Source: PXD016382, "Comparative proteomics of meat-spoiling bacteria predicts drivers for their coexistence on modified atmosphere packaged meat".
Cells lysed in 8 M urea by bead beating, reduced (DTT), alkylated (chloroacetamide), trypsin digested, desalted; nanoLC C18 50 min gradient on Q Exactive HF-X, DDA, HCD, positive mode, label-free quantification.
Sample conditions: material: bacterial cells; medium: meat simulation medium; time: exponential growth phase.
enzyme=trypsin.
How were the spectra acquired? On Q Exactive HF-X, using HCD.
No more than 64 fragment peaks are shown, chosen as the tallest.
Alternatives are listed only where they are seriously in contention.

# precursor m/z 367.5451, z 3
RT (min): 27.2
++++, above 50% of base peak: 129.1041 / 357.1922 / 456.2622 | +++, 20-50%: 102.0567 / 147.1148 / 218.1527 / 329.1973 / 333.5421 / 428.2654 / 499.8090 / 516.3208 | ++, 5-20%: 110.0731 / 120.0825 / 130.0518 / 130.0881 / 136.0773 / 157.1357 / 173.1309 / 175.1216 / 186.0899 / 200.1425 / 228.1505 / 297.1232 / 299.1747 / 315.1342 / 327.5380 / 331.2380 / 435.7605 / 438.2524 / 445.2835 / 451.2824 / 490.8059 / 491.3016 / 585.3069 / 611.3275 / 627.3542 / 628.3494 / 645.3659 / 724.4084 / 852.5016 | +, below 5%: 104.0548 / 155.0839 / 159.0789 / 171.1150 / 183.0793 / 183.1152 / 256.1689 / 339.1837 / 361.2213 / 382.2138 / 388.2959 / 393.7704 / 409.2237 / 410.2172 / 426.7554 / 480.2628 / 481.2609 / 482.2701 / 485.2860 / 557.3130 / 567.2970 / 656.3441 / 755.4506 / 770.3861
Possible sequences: {"RAEVEANLAK": 0.99}
Modifications: none
Molecular formula: C46H81N15O16
Calculated mass: 1099.5986 Da
Error: +13.5 ppm
Matched intensity: 67%
Cleavages seen: 8 of 9
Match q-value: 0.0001
Ion assignments:
102.0567,E immonium
129.1041,y1-H2O
130.0881,y1-NH3
147.1148,y1
186.0899,internal AN
200.1425,y2-H2O
218.1527,y2
228.1505,b2
297.1232,internal EAN-H2O
299.1747,internal ANL
315.1342,internal EAN
329.1973,a3
331.2380,y3
339.1837,b3-H2O
357.1922,b3
428.2654,a4
438.2524,b4-H2O
445.2835,y4
456.2622,b4
516.3208,y5
557.3130,a5
567.2970,b5-H2O
585.3069,b5
627.3542,y6-H2O
628.3494,a6
645.3659,y6
656.3441,b6
770.3861,b7